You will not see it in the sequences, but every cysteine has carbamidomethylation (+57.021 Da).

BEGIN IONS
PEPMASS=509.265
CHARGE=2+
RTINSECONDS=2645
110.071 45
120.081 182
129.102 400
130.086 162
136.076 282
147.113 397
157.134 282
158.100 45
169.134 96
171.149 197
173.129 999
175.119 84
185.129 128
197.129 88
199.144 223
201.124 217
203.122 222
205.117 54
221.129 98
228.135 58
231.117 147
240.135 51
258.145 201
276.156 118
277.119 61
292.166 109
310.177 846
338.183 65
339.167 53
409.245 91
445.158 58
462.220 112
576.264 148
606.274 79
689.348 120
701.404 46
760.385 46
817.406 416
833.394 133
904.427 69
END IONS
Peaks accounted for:
mz,ion
129.102,y1-H2O
130.086,y1-NH3
147.113,y1
157.134,a2
185.129,b2
258.145,y2-H2O
276.156,y2
606.274,y5
833.394,y7
Proposed peptides:
1) ALNLSENEK - 0.98
Matched intensity: 26% | Cleavages seen: 4 of 8 | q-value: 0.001 | Neutral mass: 1016.515 Da | Residues the ladder does not order: A1-L2, N3-L4, S5-N7

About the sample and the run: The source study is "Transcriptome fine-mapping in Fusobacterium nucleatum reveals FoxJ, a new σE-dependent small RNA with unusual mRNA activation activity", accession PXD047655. Sample from Fusobacterium nucleatum subsp. nucleatum ATCC 23726. The sample: strain: ATCC 23726; material: cells; genome: NZ_CP028109.1. Digested with trypsin. Tandem mass spectra were obtained on Orbitrap Fusion by means of HCD fragmentation.